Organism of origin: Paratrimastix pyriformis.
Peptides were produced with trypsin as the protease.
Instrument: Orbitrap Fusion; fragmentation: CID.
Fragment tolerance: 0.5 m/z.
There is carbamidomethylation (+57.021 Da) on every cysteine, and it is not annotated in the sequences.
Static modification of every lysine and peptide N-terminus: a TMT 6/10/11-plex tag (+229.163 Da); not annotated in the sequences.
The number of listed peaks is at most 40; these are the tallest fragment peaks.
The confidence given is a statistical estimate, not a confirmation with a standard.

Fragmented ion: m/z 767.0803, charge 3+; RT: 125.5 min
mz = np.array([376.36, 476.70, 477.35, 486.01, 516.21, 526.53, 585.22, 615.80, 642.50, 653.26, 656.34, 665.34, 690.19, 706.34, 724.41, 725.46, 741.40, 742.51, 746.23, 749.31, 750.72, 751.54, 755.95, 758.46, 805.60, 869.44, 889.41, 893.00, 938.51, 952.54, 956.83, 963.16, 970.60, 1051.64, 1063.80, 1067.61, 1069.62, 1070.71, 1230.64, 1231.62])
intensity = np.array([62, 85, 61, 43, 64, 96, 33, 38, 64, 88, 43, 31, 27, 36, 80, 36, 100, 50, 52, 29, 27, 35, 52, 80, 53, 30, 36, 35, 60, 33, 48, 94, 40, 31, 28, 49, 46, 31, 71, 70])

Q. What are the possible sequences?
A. LEIGVQTVYEDVAHQVNR
Confidence in the match: 0.99

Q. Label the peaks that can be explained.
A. 516.21 y4, 585.22 b3, 615.80 y10++, 642.50 b4, 653.26 y5, 665.34 y11++, 706.34 y6-H2O, 724.41 y6, 725.46 y6 isotope, 741.40 b5, 742.51 b5 isotope, 869.44 b6, 938.51 y8, 956.83 b15++, 970.60 b7, 1067.61 y9, 1069.62 b8, 1070.71 b8 isotope, 1230.64 y10